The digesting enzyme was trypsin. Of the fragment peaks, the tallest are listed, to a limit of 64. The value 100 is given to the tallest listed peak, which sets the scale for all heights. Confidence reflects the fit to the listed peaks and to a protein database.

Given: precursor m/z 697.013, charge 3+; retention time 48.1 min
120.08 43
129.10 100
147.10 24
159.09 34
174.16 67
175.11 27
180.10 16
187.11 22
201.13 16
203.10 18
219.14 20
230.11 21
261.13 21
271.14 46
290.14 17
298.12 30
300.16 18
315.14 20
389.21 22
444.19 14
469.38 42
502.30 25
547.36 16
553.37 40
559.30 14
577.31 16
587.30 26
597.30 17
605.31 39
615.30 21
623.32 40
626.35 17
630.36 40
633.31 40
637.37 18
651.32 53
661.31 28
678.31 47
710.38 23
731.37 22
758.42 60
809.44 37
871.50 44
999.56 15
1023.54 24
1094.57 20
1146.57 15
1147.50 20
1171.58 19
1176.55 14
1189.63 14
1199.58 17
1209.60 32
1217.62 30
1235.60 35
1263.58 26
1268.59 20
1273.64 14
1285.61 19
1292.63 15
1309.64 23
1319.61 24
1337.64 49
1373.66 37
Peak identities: 758.42: y6, 871.50: y7, 630.36: y5, 502.30: y4, 389.21: y3, 731.37: b7, 261.13: b2, 290.14: y2, 999.56: y8
ID: IM[Oxidation]VGSNLDDEQLQQIVDR
Match confidence: 90%
PTMs: oxidation on M2 | Molecular formula: C86H145N25O33S | Theoretical neutral mass: 2088.0157 Da | Explained intensity: 15% | Backbone bonds with an ion: 9 of 17 | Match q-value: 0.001